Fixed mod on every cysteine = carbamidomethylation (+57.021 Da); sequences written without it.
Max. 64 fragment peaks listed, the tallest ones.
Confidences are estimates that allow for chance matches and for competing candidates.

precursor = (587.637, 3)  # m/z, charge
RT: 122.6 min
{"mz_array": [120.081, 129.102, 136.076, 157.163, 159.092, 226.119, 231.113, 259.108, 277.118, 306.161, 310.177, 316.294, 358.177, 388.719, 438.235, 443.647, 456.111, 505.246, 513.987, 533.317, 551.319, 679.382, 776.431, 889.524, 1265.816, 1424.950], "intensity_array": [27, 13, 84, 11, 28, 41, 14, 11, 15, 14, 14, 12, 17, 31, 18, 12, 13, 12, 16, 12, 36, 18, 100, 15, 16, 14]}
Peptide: EFVFWYLPQIQYK
Reliability: secure, 99%
Molecular formula: C90H121N17O20 | Bond coverage: 7 of 12 | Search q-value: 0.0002 | Organism: Trichoplusia ni | Residues the ladder does not order: E1-F2, V3-Y6, Y12-K13
Matched peaks:
y2 310.177
y3 438.235
y4 551.319
y5 679.382
y6 776.431
y6(2+) 388.719
y7 889.524
b2 277.118
y1-H2O 129.102
b2-H2O 259.108
b3-H2O 358.177
b4-H2O 505.246
int. PQ 226.119
immonium F 120.081
immonium Y 136.076
immonium W 159.092

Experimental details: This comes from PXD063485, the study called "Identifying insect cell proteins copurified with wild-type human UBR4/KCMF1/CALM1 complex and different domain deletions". The sample derives from Trichoplusia ni. Conditions of this sample: strain: High Five cells; material: purified recombinant human UBR4/KCMF1/CALM1 complex with copurified insect proteins; extract: HisTrap affinity and size-exclusion purification. Digestion of the proteins employed trypsin. The mass spectrometer used was Orbitrap Exploris 480, with HCD as the fragmentation method.